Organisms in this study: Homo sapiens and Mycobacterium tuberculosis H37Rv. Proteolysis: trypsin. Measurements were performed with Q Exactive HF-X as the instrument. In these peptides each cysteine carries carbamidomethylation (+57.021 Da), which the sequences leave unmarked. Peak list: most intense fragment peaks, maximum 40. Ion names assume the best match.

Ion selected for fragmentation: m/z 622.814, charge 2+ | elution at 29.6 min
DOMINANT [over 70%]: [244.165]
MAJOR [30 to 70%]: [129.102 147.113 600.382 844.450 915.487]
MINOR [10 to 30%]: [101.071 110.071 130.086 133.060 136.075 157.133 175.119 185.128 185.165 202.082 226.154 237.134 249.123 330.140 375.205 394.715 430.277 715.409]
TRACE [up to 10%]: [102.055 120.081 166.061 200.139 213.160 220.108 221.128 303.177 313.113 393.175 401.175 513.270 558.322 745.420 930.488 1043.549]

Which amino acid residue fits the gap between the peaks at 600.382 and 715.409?
The separation is 115.027, consistent with asparagine (N) with deamidation at residue mass 115.027.

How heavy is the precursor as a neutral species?
Result 1243.613 Da; calc: (m/z − 1.00728) × 2.

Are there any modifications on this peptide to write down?
Yes - deamidation on N6.

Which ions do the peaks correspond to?
mz,ion
175.119,y1 +R
430.277,y4 +AAL
600.382,y6 +GI
715.409,y7 +N(deam)
844.450,y8 +E
915.487,y9 +A
1043.549,y10 +Q
202.082,b2 +SN
330.140,b3 +Q
401.175,b4 +A
513.270,y10-H2O++
313.113,b3-NH3
101.071,immonium Q
102.055,immonium E

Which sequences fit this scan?
SNQAEN(deam)GIAALR (0.99)